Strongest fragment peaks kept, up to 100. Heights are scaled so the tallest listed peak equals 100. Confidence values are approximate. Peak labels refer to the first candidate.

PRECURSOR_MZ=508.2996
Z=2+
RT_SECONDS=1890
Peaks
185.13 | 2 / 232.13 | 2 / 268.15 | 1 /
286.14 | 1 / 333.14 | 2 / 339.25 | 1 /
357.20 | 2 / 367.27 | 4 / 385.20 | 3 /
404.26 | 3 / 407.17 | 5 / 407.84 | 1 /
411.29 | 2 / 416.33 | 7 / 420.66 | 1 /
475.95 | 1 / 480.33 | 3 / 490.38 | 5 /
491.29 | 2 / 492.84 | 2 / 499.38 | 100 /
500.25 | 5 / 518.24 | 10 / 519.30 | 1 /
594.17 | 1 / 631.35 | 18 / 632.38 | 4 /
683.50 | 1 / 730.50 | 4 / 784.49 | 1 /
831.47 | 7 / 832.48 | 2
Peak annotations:
mz,ion
232.13,y2
333.14,y3
404.26,y4
518.24,y5
631.35,y6
730.50,y7
831.47,y8
416.33,y8++
185.13,b2
286.14,b3
385.20,b4
784.49,b8
268.15,b3-H2O
367.27,b4-H2O
480.33,b5-H2O
499.38,p-H2O++
519.30,y5 isotope
632.38,y6 isotope
832.48,y8 isotope
Candidate: LATVINATGR (near certain)
Molecular formula: C43H78N14O14
Theoretical neutral mass: 1014.5822 Da
Precursor mass error: +2.4 ppm
Backbone bonds with an ion: 7 of 9

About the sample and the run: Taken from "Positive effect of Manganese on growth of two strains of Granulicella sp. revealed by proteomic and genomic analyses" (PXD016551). The origin of the sample is Granulicella sp. Sample conditions: strain: WH15; genome: CP042596; material: cells (cytosolic protein extract); time: day 4 of growth; medium: PSYL5 medium. Digested with trypsin. The instrument was LTQ Orbitrap Velos, and the fragmentation method was CID. Expect fragment mass errors of up to 0.5 m/z.